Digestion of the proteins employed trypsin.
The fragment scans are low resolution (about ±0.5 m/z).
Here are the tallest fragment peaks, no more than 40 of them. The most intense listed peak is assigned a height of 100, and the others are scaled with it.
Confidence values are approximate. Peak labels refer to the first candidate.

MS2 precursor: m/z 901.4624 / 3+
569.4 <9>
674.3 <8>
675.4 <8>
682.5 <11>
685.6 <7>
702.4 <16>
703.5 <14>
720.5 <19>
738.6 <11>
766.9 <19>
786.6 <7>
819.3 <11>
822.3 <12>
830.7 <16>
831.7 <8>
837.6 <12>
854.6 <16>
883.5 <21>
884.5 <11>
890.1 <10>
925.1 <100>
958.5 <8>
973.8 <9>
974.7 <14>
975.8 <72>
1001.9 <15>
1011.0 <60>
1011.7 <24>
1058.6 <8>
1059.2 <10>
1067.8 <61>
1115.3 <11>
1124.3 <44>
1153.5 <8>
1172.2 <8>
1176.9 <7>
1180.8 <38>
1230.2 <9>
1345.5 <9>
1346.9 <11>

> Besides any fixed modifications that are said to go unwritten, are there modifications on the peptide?
Yes, it has a heavy SILAC label on K25.

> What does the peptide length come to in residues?
It has 25 residues.

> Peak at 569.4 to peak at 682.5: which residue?
The spacing comes out at 113.1. That corresponds to leucine or isoleucine (L/I), residue mass 113.1.

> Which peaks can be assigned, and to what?
1346.9 -> y12, 674.3 -> y12++, 738.6 -> y13++, 766.9 -> y14++, 925.1 -> y17++, 975.8 -> y18++, 1011.0 -> y19++, 1067.8 -> y20++, 1124.3 -> y21++, 1180.8 -> y22++, 1230.2 -> y23++, 569.4 -> b5, 682.5 -> b6, 854.6 -> b8, 1115.3 -> y21-H2O++, 1153.5 -> b11-NH3, 837.6 -> y7 or b8-NH3

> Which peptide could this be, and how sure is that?
* NEVIIIATGMQGEPVEALSQMAQHK(+8) 99%

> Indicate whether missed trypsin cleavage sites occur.
The peptide contains none.

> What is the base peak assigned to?
The ion at m/z 925.1 is y17++, corresponding to the last 17 residues (GMQGEPVEALSQMAQHK), charge 2+.

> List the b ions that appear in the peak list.
b5, b6 and b8.

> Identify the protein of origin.
Ribonuclease J 2 (rnj2, Q99UJ7), residues 294 to 318.